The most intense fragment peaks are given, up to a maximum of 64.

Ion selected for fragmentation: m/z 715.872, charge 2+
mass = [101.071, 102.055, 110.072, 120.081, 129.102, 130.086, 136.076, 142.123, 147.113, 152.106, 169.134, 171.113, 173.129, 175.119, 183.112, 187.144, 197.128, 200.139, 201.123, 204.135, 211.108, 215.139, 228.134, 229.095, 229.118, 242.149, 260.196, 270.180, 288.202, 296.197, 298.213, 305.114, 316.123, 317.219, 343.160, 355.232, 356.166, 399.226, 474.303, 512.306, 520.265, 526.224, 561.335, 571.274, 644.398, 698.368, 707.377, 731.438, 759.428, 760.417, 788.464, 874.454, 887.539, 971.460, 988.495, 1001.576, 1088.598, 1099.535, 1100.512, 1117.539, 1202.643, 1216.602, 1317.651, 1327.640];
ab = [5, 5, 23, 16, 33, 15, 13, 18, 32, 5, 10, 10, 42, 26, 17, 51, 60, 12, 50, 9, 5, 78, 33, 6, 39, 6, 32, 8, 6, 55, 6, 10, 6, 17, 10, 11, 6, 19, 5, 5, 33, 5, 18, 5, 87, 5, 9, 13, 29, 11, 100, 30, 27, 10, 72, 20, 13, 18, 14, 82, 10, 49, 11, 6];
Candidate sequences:
#1 LTVENDDPTSVIK (99%)
Molecular formula: C61H103N15O24
Monoisotopic mass: 1429.7300 Da
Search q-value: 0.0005
From protein: Uncharacterized protein (PSYICH_LOCUS3220, A0A9P0G9V1)
Residues: 11-23
Organism: Psylliodes chrysocephalus
Marked peaks: 102.06 is immonium E | 129.10 is y1-H2O | 130.09 is y1-NH3 | 147.11 is y1 | 173.13 is internal TV-CO | 183.11 is internal TV-H2O | 187.14 is a2 | 197.13 is b2-H2O | 201.12 is internal TV | 211.11 is internal VE-H2O | 215.14 is b2 | 229.12 is internal VE | 260.20 is y2 | 296.20 is b3-H2O | 343.16 is internal VEN | 644.40 is y6 | 759.43 is y7 | 874.45 is y8 | 971.46 is y9-NH3 | 988.50 is y9 | 1099.54 is y10-H2O | 1100.51 is y10-NH3 | 1117.54 is y10 | 1216.60 is y11 | 1317.65 is y12

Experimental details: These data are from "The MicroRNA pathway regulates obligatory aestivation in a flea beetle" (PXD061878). Species sampled: Psylliodes chrysocephalus. Sample details: material: whole body, adult females (pool of 4). enzyme=trypsin. Data were collected with HCD fragmentation on Q Exactive.